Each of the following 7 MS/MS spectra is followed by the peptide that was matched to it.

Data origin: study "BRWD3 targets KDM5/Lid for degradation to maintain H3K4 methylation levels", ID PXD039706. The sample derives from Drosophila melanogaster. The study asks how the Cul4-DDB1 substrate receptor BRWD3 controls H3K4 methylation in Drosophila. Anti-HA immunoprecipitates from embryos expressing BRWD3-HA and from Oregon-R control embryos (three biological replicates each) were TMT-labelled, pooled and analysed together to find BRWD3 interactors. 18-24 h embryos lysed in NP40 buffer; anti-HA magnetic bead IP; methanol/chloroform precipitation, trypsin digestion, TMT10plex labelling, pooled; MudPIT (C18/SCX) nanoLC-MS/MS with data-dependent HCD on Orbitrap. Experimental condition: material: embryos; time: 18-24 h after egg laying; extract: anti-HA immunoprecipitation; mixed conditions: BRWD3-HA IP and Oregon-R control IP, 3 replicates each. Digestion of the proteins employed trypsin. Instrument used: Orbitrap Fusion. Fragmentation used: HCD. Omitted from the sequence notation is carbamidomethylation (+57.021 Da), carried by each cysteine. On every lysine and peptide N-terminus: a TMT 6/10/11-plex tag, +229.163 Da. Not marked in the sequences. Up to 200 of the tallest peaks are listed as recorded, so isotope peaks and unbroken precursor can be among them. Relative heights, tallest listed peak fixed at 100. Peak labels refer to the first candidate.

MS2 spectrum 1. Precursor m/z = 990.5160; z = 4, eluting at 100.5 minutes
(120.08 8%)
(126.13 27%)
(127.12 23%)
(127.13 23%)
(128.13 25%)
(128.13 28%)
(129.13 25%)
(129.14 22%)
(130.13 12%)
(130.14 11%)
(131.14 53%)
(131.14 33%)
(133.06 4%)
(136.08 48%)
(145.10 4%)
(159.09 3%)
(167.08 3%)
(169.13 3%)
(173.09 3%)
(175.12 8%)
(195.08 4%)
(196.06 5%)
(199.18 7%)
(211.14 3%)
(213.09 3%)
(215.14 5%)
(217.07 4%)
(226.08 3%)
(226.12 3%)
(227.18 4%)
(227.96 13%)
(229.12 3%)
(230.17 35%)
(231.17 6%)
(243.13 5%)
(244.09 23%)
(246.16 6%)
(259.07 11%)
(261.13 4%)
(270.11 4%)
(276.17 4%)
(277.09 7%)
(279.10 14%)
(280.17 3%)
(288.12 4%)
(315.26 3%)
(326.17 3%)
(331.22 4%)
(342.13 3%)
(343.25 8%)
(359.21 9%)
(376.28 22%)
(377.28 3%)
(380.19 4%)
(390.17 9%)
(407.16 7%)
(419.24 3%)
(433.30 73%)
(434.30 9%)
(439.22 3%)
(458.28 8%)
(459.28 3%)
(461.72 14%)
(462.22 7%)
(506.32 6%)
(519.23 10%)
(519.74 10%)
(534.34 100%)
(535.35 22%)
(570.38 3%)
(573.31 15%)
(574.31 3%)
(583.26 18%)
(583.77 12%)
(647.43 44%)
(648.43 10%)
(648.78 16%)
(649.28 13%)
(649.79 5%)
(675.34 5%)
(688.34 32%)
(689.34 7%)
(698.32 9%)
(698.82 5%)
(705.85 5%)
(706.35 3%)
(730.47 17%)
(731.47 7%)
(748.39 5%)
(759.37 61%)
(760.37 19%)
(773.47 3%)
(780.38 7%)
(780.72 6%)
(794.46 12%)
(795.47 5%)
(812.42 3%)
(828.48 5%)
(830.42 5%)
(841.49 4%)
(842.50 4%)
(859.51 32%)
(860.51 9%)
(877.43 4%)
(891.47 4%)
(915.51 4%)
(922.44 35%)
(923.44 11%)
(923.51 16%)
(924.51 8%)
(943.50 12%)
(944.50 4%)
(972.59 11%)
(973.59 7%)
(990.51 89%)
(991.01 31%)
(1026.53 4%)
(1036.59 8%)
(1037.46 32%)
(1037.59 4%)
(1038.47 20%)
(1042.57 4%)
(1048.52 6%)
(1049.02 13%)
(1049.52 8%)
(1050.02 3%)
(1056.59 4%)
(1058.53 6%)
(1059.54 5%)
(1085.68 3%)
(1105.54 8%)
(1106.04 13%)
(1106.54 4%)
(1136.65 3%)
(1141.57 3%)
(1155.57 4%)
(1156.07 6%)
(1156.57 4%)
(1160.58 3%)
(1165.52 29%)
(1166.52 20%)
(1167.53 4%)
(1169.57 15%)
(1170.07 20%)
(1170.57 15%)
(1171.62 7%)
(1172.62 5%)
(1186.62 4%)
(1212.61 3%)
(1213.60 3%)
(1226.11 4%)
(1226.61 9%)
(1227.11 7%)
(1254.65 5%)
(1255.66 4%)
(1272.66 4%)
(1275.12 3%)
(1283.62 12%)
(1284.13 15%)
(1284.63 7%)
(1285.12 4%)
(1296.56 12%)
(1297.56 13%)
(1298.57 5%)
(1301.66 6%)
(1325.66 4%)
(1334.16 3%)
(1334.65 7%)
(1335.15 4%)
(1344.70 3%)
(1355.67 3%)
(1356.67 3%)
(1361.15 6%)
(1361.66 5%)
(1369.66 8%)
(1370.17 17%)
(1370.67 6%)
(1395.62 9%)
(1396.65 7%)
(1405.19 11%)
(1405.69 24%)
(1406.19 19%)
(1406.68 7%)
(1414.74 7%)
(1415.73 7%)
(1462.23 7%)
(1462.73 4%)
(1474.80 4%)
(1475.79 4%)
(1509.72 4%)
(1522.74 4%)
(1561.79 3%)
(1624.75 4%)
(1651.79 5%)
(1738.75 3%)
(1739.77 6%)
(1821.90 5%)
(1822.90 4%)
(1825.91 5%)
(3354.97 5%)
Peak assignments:
  126.13 reporter
  127.12 reporter
  127.13 reporter
  128.13 reporter
  128.13 reporter
  129.13 reporter
  129.14 reporter
  130.13 reporter
  130.14 reporter
  131.14 reporter
  131.14 reporter
  136.08 imm(Y)
  145.10 internal TA-CO
  173.09 internal TA
  199.18 internal LI-CO
  215.14 internal LT
  227.18 internal LI
  229.12 internal ID
  230.17 tag ion
  231.17 tag ion M+1
  243.13 internal IE
  244.09 internal DQ
  259.07 internal EM(ox)-H2O
  261.13 internal M(ox)L
  270.11 internal DTA-H2O
  277.09 internal EM(ox)
  279.10 internal YD
  288.12 internal DTA
  331.22 a1
  359.21 b1
  376.28 y1
  377.28 y1 M+1
  390.17 internal IEM(ox)
  407.16 internal YDQ
  433.30 y2
  434.30 y2 M+1
  458.28 b2
  459.28 b2 M+1
  534.34 y3
  535.35 y3 M+1
  573.31 b3
  574.31 b3 M+1
  647.43 y4
  648.43 y4 M+1
  688.34 b4
  689.34 b4 M+1
  730.47 y5-CH4SO
  731.47 y5-CH4SO M+1
  759.37 b5
  760.37 b5 M+1
  794.46 y5
  795.47 y5 M+1
  859.51 y6-CH4SO
  860.51 y6-CH4SO M+1
  922.44 b6
  923.44 b6 M+1
  923.51 y6
  924.51 y6 M+1
  972.59 y7-CH4SO
  973.59 y7-CH4SO M+1
  1036.59 y7
  1037.46 b7
  1037.59 y7 M+1
  1038.47 b7 M+1
  1048.52 b14^2
  1049.02 b14^2 M+1
  1049.52 b14^2 M+2
  1050.02 b14^2 M+3
  1085.68 y8-CH4SO
  1105.54 b15^2
  1106.04 b15^2 M+1
  1106.54 b15^2 M+2
  1165.52 b8
  1166.52 b8 M+1
  1167.53 b8 M+2
  1169.57 b16^2
  1170.07 b16^2 M+1
  1170.57 b16^2 M+2
  1226.11 b17^2
  1226.61 b17^2 M+1
  1227.11 b17^2 M+2
  1275.12 b18-NH3^2
  1283.62 b18^2
  1284.13 b18^2 M+1
  1284.63 b18^2 M+2
  1285.12 b18^2 M+3
  1296.56 b9
  1297.56 b9 M+1
  1298.57 b9 M+2
  1334.16 b19^2
  1334.65 b19^2 M+1
  1335.15 b19^2 M+2
  1361.15 b20-NH3^2
  1361.66 b20-NH3^2 M+1
  1369.66 b20^2
  1370.17 b20^2 M+1
  1370.67 b20^2 M+2
  1395.62 b10
  1405.19 b21^2
  1405.69 b21^2 M+1
  1406.19 b21^2 M+2
  1406.68 b21^2 M+3
  1738.75 b13
  1739.77 b13 M+1
Putative peptide: EVDDAYDQMVIDDKNQIDTAALIEM(ox)LTGK picked at isotope +1
ID confidence: very high
PTMs: oxidation on M25
Molecular formula: C162[13C]12H284N37[15N]3O59S2
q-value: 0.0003

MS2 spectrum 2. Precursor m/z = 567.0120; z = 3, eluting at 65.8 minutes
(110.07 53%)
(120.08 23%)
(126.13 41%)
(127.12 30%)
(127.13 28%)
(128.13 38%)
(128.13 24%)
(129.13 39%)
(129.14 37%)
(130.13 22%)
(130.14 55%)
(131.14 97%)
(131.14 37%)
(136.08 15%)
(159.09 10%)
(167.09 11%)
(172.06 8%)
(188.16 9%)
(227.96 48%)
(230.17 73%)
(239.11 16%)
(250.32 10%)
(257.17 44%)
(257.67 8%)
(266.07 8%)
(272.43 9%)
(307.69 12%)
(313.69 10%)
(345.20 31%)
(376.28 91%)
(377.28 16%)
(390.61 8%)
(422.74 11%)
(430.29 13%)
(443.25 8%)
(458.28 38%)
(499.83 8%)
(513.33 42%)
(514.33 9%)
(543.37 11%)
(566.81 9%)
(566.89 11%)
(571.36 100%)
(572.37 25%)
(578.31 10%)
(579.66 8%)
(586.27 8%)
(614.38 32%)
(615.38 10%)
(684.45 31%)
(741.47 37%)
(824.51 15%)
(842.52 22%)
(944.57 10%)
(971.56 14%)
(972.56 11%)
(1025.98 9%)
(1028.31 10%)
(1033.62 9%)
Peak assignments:
  110.07 imm(H)
  126.13 reporter
  127.12 reporter
  127.13 reporter
  128.13 reporter
  128.13 reporter
  129.13 reporter
  129.14 reporter
  130.13 reporter
  130.14 reporter
  131.14 reporter
  131.14 reporter
  230.17 tag ion
  239.11 internal TH
  257.17 y2^2
  257.67 y2^2 M+1
  307.69 y3^2
  345.20 b1
  376.28 y1
  377.28 y1 M+1
  430.29 a2
  458.28 b2
  513.33 y2
  514.33 y2 M+1
  543.37 a3
  571.36 b3
  572.37 b3 M+1
  614.38 y3
  615.38 y3 M+1
  684.45 b4
  741.47 b5
  824.51 b6-H2O
  842.52 b6
  971.56 b7
  972.56 b7 M+1
Putative peptide: DILLGTEITHK picked at isotope +1
ID confidence: very high
PTMs: only the fixed ones
Molecular formula: C71[13C]8H134N16[15N]2O22
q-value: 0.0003
From protein: Protein piwi (piwi, Q9VKM1)

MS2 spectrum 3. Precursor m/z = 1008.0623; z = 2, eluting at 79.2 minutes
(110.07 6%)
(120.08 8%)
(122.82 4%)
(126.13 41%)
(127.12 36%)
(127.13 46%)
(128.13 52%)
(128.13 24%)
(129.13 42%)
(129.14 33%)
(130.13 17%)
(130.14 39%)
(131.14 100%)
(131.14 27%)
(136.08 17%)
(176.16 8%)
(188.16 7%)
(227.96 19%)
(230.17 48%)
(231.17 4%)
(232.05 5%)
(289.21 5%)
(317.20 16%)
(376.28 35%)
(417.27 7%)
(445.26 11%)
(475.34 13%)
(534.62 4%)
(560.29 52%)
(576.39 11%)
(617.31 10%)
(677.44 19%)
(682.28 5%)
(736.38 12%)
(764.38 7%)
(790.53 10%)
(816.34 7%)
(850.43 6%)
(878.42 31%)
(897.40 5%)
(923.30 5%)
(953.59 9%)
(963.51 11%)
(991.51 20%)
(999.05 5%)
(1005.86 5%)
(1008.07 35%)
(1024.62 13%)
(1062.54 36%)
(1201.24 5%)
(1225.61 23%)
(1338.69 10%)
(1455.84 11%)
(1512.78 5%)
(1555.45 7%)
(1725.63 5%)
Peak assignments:
  120.08 imm(F)
  126.13 reporter
  127.12 reporter
  127.13 reporter
  128.13 reporter
  128.13 reporter
  129.13 reporter
  129.14 reporter
  130.13 reporter
  130.14 reporter
  131.14 reporter
  131.14 reporter
  136.08 imm(Y)
  230.17 tag ion
  231.17 tag ion M+1
  289.21 a1
  317.20 b1
  376.28 y1
  417.27 a2
  445.26 b2
  475.34 y2
  560.29 b3
  576.39 y3
  617.31 b4
  677.44 y4
  736.38 a5
  764.38 b5
  790.53 y5
  878.42 b6
  953.59 y6
  963.51 a7
  991.51 b7
  999.05 precursor-H2O^2
  1008.07 precursor^2
  1024.62 y7
  1062.54 b8
  1225.61 b9
  1338.69 b10
  1455.84 y11
Putative peptide: SQN(deam)GFNIAYITTVK
ID confidence: very high
PTMs: deamidation on N3
Molecular formula: C86[13C]8H149N19[15N]2O27
Precursor mass error: -2.0 ppm
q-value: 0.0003
From protein: Apolipophorins (apolpp, Q9V496)

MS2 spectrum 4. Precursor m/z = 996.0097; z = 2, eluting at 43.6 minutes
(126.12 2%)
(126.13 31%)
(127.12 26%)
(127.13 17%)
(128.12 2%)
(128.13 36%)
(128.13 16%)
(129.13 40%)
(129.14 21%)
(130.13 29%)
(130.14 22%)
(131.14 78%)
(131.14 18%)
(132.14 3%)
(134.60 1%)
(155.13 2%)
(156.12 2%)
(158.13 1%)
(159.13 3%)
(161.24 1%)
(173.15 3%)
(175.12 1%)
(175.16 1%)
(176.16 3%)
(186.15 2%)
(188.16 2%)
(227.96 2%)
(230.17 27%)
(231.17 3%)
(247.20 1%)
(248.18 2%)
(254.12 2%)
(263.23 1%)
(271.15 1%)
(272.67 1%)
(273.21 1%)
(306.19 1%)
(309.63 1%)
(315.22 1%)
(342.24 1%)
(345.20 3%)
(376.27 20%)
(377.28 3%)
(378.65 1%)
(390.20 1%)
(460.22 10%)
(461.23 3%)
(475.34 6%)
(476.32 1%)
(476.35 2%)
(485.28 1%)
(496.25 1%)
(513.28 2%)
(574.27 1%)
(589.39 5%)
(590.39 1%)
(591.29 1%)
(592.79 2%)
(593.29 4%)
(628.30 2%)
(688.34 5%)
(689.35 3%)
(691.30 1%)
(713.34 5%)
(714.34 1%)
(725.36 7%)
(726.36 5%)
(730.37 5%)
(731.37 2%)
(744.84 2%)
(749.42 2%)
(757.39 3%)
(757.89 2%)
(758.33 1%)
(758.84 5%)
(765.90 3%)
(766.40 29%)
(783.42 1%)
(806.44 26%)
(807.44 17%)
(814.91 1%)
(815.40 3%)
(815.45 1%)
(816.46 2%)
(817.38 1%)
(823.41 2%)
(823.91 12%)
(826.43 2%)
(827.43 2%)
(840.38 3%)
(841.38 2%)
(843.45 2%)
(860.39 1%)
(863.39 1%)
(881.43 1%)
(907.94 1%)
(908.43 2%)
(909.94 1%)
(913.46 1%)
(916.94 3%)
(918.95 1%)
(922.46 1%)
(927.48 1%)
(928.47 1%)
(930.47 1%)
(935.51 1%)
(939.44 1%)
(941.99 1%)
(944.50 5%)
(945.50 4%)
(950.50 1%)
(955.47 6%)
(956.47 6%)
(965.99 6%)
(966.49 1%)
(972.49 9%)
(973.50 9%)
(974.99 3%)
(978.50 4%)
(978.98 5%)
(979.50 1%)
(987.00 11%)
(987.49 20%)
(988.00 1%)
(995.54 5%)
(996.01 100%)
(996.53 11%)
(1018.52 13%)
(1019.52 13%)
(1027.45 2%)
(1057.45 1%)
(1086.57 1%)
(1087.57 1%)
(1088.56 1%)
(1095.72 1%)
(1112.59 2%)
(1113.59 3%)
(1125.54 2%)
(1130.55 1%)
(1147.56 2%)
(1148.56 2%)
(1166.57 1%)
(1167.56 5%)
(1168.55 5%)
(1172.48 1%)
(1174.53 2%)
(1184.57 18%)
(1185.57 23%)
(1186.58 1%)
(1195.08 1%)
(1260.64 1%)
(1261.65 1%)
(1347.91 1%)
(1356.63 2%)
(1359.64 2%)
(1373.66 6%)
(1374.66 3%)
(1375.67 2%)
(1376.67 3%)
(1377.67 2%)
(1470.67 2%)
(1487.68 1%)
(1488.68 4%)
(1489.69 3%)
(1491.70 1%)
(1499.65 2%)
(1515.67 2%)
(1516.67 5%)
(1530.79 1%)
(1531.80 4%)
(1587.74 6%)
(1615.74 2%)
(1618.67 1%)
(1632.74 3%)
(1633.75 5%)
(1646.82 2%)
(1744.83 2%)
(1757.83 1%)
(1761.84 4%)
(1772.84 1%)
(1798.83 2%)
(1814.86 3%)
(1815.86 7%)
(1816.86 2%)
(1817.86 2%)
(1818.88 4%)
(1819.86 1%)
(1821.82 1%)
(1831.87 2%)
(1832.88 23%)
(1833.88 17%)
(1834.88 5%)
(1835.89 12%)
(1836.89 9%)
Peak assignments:
  126.12 reporter
  126.13 reporter
  127.12 reporter
  127.13 reporter
  128.12 reporter
  128.13 reporter
  128.13 reporter
  129.13 reporter
  129.14 reporter
  130.13 reporter
  130.14 reporter
  131.14 reporter
  131.14 reporter
  132.14 reporter M+1
  230.17 tag ion
  231.17 tag ion M+1
  345.20 b1
  376.27 y1
  377.28 y1 M+1
  460.22 b2
  461.23 b2 M+1
  475.34 y2
  476.35 y2 M+1
  513.28 internal NRLE
  574.27 b3
  589.39 y3
  590.39 y3 M+1
  592.79 b8^2
  593.29 b8^2 M+1
  713.34 b4-NH3
  714.34 b4-NH3 M+1
  730.37 b4
  731.37 b4 M+1
  749.42 y4
  757.39 y11-NH3^2
  757.89 y11-NH3^2 M+1
  758.33 b11^2
  758.84 b11^2 M+1
  765.90 y11^2
  766.40 y11^2 M+1
  806.44 y5
  807.44 y5 M+1
  815.45 a5
  816.46 a5 M+1
  823.41 y12^2
  823.91 y12^2 M+1
  826.43 b5-NH3
  827.43 b5-NH3 M+1
  843.45 b5
  944.50 a6
  945.50 a6 M+1
  955.47 b6-NH3
  956.47 b6-NH3 M+1
  972.49 b6
  973.50 b6 M+1
  987.00 precursor-NH3^2
  987.49 precursor-NH3^2 M+1
  988.00 precursor-NH3^2 M+2
  1018.52 y7
  1019.52 y7 M+1
  1147.56 y8
  1148.56 y8 M+1
  1166.57 b8-H2O
  1167.56 b8-NH3
  1184.57 b8
  1185.57 b8 M+1
  1186.58 b8 M+2
  1260.64 y9
  1261.65 y9 M+1
  1487.68 a11
  1488.68 a11 M+1
  1489.69 a11 M+2
  1515.67 b11
  1516.67 b11 M+1
  1530.79 y11
  1531.80 y11 M+1
Putative peptide: DDNRLEPDGCNVK picked at isotope +1
ID confidence: very high
PTMs: only the fixed ones
Molecular formula: C76[13C]8H138N22[15N]2O29S
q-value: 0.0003
From protein: Large ribosomal subunit protein uL16 (RpL10, O61231)

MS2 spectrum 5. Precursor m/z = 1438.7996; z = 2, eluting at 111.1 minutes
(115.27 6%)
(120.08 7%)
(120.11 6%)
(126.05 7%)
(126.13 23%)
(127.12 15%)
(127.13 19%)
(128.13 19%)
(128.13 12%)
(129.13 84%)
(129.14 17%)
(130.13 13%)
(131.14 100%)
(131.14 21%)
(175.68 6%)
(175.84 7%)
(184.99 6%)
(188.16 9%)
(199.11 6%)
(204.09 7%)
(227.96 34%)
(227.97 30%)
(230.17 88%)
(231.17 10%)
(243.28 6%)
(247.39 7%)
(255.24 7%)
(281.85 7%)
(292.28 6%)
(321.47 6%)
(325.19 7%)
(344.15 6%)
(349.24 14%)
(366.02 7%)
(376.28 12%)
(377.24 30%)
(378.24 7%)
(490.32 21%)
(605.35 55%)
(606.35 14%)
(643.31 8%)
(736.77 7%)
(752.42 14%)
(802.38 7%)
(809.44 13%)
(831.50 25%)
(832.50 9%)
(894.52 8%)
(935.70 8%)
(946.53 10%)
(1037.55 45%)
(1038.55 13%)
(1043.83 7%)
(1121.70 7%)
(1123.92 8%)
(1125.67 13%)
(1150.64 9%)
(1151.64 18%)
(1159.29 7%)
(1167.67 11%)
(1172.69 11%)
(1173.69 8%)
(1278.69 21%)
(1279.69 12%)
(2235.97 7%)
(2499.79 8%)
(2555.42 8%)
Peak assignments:
  120.08 imm(F)
  126.13 reporter
  127.12 reporter
  127.13 reporter
  128.13 reporter
  128.13 reporter
  129.13 reporter
  129.14 reporter
  130.13 reporter
  131.14 reporter
  131.14 reporter
  199.11 internal PT
  230.17 tag ion
  231.17 tag ion M+1
  325.19 internal PGGI
  349.24 a1
  377.24 b1
  378.24 b1 M+1
  490.32 b2
  605.35 b3
  606.35 b3 M+1
  752.42 b4
  809.44 b5
  831.50 y6
  832.50 y6 M+1
  946.53 y7
  1037.55 b7
  1038.55 b7 M+1
  1150.64 b8
  1172.69 y9
  1173.69 y9 M+1
  1278.69 b9
  1279.69 b9 M+1
Putative peptide: FIDFGLDLQPTIDLIDKPGGIM
ID confidence: very high
PTMs: only the fixed ones
Molecular formula: C128[13C]8H216N26[15N]2O37S
Precursor mass error: +1.2 ppm
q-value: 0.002

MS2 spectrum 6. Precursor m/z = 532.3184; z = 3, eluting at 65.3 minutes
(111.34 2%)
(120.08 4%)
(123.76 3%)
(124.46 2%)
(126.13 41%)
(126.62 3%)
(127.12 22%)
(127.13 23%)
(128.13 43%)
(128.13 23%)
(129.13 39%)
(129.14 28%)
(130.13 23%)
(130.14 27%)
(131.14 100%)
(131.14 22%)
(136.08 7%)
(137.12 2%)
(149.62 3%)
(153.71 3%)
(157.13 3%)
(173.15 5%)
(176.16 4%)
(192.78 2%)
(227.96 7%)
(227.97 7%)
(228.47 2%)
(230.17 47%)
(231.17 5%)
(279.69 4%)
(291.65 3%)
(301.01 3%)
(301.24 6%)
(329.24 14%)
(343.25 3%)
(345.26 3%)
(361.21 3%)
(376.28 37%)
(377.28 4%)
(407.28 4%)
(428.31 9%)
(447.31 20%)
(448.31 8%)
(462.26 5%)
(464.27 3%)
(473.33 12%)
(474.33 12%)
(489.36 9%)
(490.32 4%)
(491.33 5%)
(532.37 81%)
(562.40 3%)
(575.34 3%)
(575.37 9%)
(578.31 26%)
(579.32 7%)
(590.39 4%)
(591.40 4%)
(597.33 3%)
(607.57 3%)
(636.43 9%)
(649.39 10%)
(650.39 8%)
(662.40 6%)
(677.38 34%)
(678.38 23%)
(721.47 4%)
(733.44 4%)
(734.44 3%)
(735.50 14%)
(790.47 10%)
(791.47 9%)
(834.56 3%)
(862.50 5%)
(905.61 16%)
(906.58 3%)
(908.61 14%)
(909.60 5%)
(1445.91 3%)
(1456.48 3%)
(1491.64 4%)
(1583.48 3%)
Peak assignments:
  120.08 imm(F)
  126.13 reporter
  127.12 reporter
  127.13 reporter
  128.13 reporter
  128.13 reporter
  129.13 reporter
  129.14 reporter
  130.13 reporter
  130.14 reporter
  131.14 reporter
  131.14 reporter
  230.17 tag ion
  231.17 tag ion M+1
  376.28 y1
  377.28 y1 M+1
  447.31 y2
  448.31 y2 M+1
  464.27 b2
  575.37 y3
  578.31 b4
  579.32 b4 M+1
  649.39 a5
  650.39 a5 M+1
  662.40 y4
  677.38 b5
  678.38 b5 M+1
  733.44 y5
  734.44 y5 M+1
  790.47 b6
  791.47 b6 M+1
Putative peptide: SFGGVLAASQAK picked at isotope +1
ID confidence: very high
PTMs: only the fixed ones
Molecular formula: C66[13C]8H122N16[15N]2O20
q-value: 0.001
From protein: Serine/threonine-protein kinase hippo (hpo, Q8T0S6)

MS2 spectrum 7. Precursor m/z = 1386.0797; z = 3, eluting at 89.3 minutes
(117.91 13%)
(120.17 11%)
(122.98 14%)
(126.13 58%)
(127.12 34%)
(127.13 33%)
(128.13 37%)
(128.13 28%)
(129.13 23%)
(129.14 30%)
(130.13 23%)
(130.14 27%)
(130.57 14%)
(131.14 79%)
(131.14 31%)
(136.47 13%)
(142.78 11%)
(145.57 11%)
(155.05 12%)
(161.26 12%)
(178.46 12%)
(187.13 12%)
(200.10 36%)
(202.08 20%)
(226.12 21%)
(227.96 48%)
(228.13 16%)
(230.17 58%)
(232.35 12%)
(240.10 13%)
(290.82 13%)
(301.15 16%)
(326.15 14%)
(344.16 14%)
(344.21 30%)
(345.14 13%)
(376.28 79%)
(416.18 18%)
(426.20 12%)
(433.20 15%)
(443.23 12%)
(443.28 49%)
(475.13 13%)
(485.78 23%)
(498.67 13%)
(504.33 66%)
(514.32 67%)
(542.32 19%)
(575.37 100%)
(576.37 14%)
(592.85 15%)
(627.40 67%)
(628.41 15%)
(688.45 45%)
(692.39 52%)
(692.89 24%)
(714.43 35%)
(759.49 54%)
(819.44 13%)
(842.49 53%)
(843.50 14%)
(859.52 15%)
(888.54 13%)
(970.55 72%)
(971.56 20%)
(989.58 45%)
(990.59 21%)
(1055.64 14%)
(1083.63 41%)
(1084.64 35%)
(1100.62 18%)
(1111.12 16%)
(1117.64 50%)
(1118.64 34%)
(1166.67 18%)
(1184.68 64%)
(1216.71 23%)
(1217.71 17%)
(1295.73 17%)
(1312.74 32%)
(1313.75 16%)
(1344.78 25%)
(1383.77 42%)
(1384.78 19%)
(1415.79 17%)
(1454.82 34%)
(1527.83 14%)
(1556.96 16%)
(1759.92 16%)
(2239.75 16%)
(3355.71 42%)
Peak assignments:
  126.13 reporter
  127.12 reporter
  127.13 reporter
  128.13 reporter
  128.13 reporter
  129.13 reporter
  129.14 reporter
  130.13 reporter
  130.14 reporter
  131.14 reporter
  131.14 reporter
  200.10 internal QA
  202.08 internal NS
  228.13 internal VQ
  230.17 tag ion
  301.15 internal TQA
  326.15 internal SQQ-H2O
  344.16 internal SQQ
  344.21 b1
  345.14 internal QSE
  376.28 y1
  416.18 internal AQSE
  443.28 b2
  504.33 y2
  514.32 b3
  575.37 y3
  576.37 y3 M+1
  627.40 b4
  628.41 b4 M+1
  688.45 y4
  714.43 b5
  759.49 y5
  842.49 b6
  843.50 b6 M+1
  888.54 y6
  970.55 b7
  971.56 b7 M+1
  989.58 y7
  990.59 y7 M+1
  1055.64 a8
  1083.63 b8
  1084.64 b8 M+1
  1100.62 y8-NH3
  1117.64 y8
  1118.64 y8 M+1
  1166.67 b9-H2O
  1184.68 b9
  1216.71 y9
  1217.71 y9 M+1
  1312.74 b10
  1313.75 b10 M+1
  1344.78 y10
  1383.77 b11
  1384.78 b11 M+1
  1415.79 y11
  1454.82 b12
Putative peptide: NVALSQQLTQAANSAVQATAAQSEQAQVQTEALAQK picked at isotope +1
ID confidence: high
PTMs: only the fixed ones
Molecular formula: C169[13C]8H298N50[15N]2O62
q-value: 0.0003
From protein: Aluminum tubes, isoform G (alt, Q960Y8)